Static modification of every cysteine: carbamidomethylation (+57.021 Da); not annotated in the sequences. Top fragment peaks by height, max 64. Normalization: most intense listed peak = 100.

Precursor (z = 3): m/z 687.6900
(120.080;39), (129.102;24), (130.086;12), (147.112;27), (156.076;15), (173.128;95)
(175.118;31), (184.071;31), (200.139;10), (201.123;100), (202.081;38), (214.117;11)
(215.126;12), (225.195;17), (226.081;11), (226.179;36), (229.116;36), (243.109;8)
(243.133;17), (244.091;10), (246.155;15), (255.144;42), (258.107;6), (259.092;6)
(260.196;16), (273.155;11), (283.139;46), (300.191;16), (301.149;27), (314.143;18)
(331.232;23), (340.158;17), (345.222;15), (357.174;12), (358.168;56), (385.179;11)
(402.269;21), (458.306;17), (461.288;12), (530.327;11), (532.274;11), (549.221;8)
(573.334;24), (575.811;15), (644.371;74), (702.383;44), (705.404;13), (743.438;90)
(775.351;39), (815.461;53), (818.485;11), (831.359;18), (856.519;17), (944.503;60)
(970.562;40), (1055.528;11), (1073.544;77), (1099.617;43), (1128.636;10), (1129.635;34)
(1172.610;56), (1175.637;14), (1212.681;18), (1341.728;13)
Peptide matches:
1. [Carbamyl]-GTVGFSGAELENLVNQAALK [0.99]
Modified residues: carbamylation on the N-terminus
Theoretical neutral mass: 2060.0538 Da
Precursor error: -2.7 ppm
Taxon: Homo sapiens
Peak identities:
- y7, 743.438
- y6, 644.371
- b4, 358.168
- b3-H2O, 283.139
- y9, 970.562
- immonium F, 120.080
- b2, 202.081
- b2-H2O, 184.071
- b3, 301.149
- y1, 147.112
- y1-H2O, 129.102
- y3, 331.232
- y4, 402.269
- internal-NQA, 314.143
- y11, 1212.681
- b9-H2O, 831.359
- b4-H2O, 340.158
- y8, 856.519
- y2, 260.196
- y12, 1341.728
- internal-LEN, 357.174
- y1-NH3, 130.086
- y5, 530.327
- a3, 273.155
- internal-NQAA, 385.179
- internal-GAE, 258.107

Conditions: Origin (species): Homo sapiens. Sample details: run type: fraction series; strain: HEK293; material: cells; dose: 1 mg peptide; fraction: 01. Proteolysis was carried out with trypsin. Tandem mass spectra were obtained by HCD.